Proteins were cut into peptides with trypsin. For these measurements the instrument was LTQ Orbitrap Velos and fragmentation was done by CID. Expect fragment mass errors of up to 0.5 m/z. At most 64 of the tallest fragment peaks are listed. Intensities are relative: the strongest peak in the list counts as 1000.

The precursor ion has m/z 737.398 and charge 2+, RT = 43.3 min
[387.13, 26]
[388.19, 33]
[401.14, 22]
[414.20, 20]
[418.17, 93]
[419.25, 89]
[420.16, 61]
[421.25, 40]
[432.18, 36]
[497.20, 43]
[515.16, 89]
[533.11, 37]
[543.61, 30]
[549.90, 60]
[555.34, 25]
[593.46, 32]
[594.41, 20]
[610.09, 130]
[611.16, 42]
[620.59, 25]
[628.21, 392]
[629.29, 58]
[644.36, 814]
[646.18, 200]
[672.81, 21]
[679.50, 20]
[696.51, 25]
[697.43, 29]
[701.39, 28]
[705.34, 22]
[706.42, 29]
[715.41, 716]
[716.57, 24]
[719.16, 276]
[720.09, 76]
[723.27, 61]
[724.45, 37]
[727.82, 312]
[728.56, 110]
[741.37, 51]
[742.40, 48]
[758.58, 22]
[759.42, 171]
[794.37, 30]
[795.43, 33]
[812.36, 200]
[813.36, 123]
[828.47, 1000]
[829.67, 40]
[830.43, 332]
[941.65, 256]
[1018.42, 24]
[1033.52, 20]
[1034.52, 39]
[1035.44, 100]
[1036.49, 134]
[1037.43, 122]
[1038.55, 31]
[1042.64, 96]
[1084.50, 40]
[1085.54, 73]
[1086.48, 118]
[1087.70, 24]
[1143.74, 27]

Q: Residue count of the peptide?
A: Length: 14 residues.

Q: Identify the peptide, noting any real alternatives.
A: DTNTTILAPTTVAR
Estimated probability: 99%
Not ruled out: none in contention

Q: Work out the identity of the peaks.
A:
- b4-H2O, 414.20
- b4, 432.18
- b5-H2O, 515.16
- b6-H2O, 628.21
- y6, 644.36
- b6, 646.18
- y7-H2O, 697.43
- y7, 715.41
- y7 isotope, 716.57
- precursor-H2O 2+, 728.56
- b7-H2O, 741.37
- b7, 759.42
- b8-H2O, 812.36
- y8, 828.47
- y8 isotope, 829.67
- b8, 830.43
- y9, 941.65
- y10, 1042.64
- y11, 1143.74

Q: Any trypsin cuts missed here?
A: No, none.